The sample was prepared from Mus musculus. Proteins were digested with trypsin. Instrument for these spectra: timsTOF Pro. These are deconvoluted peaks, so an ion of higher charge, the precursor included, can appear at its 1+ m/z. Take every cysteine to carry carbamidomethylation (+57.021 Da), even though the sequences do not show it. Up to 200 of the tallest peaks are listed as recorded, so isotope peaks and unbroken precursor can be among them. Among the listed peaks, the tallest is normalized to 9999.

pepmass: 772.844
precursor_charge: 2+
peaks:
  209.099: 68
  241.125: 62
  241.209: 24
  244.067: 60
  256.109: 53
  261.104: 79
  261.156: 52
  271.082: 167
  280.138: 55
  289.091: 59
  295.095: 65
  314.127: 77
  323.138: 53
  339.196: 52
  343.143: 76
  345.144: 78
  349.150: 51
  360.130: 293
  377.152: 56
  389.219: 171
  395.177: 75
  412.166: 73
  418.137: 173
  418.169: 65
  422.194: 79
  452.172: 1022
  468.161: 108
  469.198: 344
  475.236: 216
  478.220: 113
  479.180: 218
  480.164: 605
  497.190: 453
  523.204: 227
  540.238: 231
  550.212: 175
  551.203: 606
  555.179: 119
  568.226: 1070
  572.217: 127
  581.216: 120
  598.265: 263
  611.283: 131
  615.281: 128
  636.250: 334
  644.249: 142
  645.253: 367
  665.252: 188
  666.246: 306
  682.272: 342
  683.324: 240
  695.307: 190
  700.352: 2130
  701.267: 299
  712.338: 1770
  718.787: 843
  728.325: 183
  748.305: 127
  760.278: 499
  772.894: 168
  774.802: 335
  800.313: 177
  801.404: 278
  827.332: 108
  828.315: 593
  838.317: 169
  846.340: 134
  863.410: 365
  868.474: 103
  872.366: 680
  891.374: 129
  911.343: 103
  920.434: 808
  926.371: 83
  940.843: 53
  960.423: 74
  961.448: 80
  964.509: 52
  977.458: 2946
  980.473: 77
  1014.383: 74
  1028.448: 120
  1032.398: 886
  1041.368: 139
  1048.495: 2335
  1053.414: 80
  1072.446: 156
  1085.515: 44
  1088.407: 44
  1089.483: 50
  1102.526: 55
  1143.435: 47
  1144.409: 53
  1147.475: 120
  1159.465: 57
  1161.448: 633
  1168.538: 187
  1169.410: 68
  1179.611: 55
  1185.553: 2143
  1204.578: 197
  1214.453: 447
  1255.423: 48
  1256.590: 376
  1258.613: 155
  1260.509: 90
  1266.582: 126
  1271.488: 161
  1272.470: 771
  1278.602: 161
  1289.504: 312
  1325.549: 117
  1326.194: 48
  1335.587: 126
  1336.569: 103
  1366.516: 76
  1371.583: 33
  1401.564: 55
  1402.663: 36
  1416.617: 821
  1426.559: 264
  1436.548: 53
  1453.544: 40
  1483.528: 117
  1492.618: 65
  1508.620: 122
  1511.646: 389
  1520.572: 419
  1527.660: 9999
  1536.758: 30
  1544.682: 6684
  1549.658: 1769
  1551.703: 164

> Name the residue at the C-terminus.
Arginine, i.e. R.

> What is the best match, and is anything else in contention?
QCAHAGGYPQNWR (confident)

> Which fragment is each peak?
261.104 a2 | 271.082 b2-H2O | 280.138 internal-AHA | 289.091 b2 | 349.150 internal-AGGY | 360.130 b3 | 469.198 a4 | 475.236 y3 | 479.180 b4-H2O | 480.164 b4-NH3 | 497.190 b4 | 550.212 b5-H2O | 551.203 b5-NH3 | 568.226 b5 | 665.252 b7-NH3 | 682.272 b7 | 683.324 y5-NH3 | 700.352 y5 | 827.332 b8-H2O | 828.315 b8-NH3 | 863.410 y6 | 920.434 y7 | 960.423 y8-NH3 | 977.458 y8 | 1048.495 y9 | 1053.414 b10-NH3 | 1168.538 y10-NH3 | 1185.553 y10 | 1256.590 y11 | 1416.617 y12 | 1544.682 precursor

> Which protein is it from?
Mucin-2 (Muc5b, E9Q5I3), residues 312 to 324.

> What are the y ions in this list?
y3, y5, y6, y7, y8, y9, y10, y11 and y12.